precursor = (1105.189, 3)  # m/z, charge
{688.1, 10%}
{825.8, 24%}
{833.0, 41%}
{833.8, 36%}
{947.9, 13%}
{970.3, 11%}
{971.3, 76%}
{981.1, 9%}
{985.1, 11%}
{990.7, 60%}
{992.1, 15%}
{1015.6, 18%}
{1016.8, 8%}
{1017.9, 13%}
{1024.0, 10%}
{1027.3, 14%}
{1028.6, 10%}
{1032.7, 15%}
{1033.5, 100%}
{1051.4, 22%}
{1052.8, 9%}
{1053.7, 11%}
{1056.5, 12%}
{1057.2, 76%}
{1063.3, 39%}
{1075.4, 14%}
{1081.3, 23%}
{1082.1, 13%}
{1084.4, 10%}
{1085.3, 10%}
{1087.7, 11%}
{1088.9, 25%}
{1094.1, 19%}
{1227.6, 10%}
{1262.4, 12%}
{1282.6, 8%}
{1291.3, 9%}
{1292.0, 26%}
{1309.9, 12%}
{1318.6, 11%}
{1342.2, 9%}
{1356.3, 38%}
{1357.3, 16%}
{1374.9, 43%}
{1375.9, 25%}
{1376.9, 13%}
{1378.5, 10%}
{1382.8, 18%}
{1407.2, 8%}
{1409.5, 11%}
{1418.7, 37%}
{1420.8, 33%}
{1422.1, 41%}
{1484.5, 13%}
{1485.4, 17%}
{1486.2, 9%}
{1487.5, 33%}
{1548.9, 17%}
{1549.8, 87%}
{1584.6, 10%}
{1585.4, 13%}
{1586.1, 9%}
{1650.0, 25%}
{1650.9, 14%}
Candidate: SALAHALQSSRHDC[Carbamidomethyl]DLLREQYEEEQEAK
Confidence: 90%
PTMs: carbamidomethylation on C14 | Elemental formula: C137H217N43O51S | Theoretical neutral mass: 3312.5429 Da | Explained intensity: 16% | Backbone bonds with an ion: 8 of 27 | Protein: Myosin-1 (Myh1, Q5SX40) | Location: 1334-1361 | Protein's organism: Mus musculus | Order not fixed by the main ion series: S1-D13, C14-D15, L16-R18, Q20-E22, E23-Q25
What each peak is:
688.1 b13^2
825.8 b15^2
833.0 y13^2
970.3 y15^2
1081.3 b19^2
1282.6 y10
1291.3 b22^2
1374.9 b13
1375.9 b13 13C
1484.5 b25^2
1548.9 b26^2
1584.6 b27^2

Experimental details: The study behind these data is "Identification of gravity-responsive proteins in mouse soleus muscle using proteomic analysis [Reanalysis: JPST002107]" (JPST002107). Species: Mus musculus. The sample: strain: C57BL/6J; material: soleus muscle; treatment: hindlimb unloading. Proteins were subjected to digestion with trypsin. MS used: LTQ Orbitrap Elite. The fragment scans are low resolution (about ±0.5 m/z).